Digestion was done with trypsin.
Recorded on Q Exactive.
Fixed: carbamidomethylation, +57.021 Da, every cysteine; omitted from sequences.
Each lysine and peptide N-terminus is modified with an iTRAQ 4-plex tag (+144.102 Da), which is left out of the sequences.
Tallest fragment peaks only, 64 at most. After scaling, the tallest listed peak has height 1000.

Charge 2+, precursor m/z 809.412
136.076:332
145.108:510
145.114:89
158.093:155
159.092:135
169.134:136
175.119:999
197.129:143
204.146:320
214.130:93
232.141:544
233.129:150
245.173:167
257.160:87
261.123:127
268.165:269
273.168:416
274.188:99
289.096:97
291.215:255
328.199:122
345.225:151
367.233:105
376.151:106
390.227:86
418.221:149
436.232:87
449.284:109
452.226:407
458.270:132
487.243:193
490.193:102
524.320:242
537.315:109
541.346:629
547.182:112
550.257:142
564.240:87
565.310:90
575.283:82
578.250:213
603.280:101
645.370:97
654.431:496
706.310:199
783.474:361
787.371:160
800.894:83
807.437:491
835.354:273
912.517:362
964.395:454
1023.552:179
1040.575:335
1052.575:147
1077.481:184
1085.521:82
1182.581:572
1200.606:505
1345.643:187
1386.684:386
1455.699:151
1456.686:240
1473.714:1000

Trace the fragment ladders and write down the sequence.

The precursor ion at m/z 809.412 carries charge 2+, so its neutral mass is 1616.809 Da.

y ladder (C-terminus first), start = water + proton (19.018):
y1 175.119: +156.101 = R
y2 274.188: +99.069 = V
y3 345.225: +71.037 = A
y5 541.346: +196.121 = perhaps P + V (order unknown)
y6 654.431: +113.085 = L/I
y7 783.474: +129.043 = E
y8 912.517: +129.043 = E
y9 1040.575: +128.058 = Q
y10 1200.606: +160.031 = C(+57.02)
y11 1386.684: +186.078 = W
Between the last y ion and the whole peptide (MH+): 231.13 = S with the terminal +144.10

b series, N-terminal residue first, counted from a proton (1.007):
b1 232.141: +231.134 = S with the terminal +144.10
b2 418.221: +186.080 = W
b3 578.250: +160.029 = C(+57.02)
b4 706.310: +128.060 = Q
b5 835.354: +129.044 = E
b6 964.395: +129.041 = E
b7 1077.481: +113.086 = L/I

These singly charged ions give only part of the sequence: SWCQEEL<gap 196.121>AVR. L stands for leucine or isoleucine, which have the same mass.

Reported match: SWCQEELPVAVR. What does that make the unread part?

The gap of 196.121 is PV, calculated 196.121.
The peptide's calculated mass is 1616.810 Da.

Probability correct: 99%
Annotated peaks: 175.119 [y1+] | 274.188 [y2+] | 345.225 [y3+] | 541.346 [y5+] | 654.431 [y6+] | 783.474 [y7+] | 912.517 [y8+] | 1040.575 [y9+] | 1200.606 [y10+] | 1386.684 [y11+] | 232.141 [b1+] | 418.221 [b2+] | 578.250 [b3+] | 706.310 [b4+] | 835.354 [b5+] | 964.395 [b6+] | 1077.481 [b7+] | 158.093 [y1-NH3+] | 257.160 [y2-NH3+] | 328.199 [y3-NH3+] | 524.320 [y5-NH3+] | 1023.552 [y9-NH3+] | 204.146 [a1+] | 390.227 [a2+] | 550.257 [a3+] | 800.894 [p-NH3++] | 169.134 [internal PV-CO] | 197.129 [internal PV] | 268.165 [internal PVA] | 289.096 [internal CQ] | 367.233 [internal PVAV] | 547.182 [internal CQEE] | 159.092 [Imm-W] | 145.108 [cleaved tag]